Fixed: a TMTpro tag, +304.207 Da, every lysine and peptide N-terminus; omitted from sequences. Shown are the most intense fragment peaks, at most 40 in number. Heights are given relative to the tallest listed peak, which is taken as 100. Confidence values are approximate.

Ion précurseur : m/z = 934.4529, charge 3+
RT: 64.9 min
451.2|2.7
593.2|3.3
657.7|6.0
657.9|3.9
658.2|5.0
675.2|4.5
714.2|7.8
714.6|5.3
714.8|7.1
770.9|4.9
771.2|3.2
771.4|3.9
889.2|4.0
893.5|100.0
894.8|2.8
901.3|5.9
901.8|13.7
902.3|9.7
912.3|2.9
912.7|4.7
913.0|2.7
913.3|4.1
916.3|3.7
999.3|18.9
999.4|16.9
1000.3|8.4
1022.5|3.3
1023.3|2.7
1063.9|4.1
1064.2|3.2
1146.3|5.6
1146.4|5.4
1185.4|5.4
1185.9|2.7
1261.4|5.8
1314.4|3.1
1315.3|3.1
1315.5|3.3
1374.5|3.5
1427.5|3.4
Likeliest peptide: EQQNAFYEILN[+0.9840]M[+15.9949]PNLNEEQR
Confidence: 85%
Modifications: deamidation on N11 and oxidation on M12
Formula: C114[13C]7H186N30[15N]2O42S
Precursor error: +2.5 ppm
Explained intensity: 30%
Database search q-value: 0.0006
Taxon: Staphylococcus aureus
Measured neutral mass: 2800.337 Da
Order not fixed by the main ion series: E1-F6, N14-L15, N16-R20
Interpreted peaks:
675.2 → y5
770.9 → b10^2
901.8 → b12^2
902.3 → y7
999.3 → y8 or y16^2
1022.5 → b6
1023.3 → b6 M+1
1063.9 → b15^2
1146.3 → y9
1185.4 → b7
1261.4 → y10
1314.4 → b8
1315.3 → b8 M+1
1374.5 → y11
1427.5 → b9

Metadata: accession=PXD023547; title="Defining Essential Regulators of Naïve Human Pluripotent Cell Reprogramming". Sample origin: Homo sapiens. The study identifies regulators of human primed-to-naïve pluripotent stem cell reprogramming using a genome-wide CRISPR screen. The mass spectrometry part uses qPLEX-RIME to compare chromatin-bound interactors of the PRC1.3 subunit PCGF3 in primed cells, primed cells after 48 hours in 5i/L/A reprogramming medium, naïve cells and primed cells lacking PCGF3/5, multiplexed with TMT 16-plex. Experimental condition: material: pluripotent stem cell chromatin; extract: anti-PCGF3+5 chromatin immunoprecipitation (RIME). Proteins were digested with trypsin. Fragment spectra were generated by CID and measured on Orbitrap Fusion Lumos. Fragment m/z values are accurate only to about 0.5.